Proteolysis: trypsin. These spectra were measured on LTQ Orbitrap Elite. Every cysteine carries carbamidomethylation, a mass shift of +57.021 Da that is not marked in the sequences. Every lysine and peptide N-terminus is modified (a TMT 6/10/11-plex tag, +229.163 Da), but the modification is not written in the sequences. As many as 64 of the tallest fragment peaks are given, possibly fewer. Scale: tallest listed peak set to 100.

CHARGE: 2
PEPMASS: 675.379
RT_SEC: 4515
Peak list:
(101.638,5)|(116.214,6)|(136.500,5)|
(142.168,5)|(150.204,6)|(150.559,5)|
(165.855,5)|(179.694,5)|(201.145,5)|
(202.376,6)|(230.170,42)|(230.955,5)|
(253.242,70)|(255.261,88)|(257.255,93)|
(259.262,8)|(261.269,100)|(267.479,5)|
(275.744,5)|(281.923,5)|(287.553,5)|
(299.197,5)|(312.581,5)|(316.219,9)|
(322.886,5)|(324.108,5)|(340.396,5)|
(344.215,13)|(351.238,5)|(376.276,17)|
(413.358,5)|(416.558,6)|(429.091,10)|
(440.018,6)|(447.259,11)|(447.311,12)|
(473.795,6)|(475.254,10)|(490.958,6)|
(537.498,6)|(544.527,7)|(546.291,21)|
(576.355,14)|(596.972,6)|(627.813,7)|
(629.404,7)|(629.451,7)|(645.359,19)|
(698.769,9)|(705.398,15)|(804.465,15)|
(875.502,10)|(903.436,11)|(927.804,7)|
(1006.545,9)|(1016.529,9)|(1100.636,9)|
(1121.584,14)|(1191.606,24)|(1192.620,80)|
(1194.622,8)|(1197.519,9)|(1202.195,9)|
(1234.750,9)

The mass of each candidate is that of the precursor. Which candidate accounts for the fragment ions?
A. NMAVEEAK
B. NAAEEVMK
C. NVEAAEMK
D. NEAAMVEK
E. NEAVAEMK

Select A (NMAVEEAK).

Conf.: 99%
What each peak is: tag ion at 230.170, a1 at 316.219, b1 at 344.215, y1 at 376.276, a2 at 447.259, y2 at 447.311, b2 at 475.254, b3 at 546.291, y3 at 576.355, b4 at 645.359, y4 at 705.398, y5 at 804.465, y6 at 875.502, b6 at 903.436, y7 at 1006.545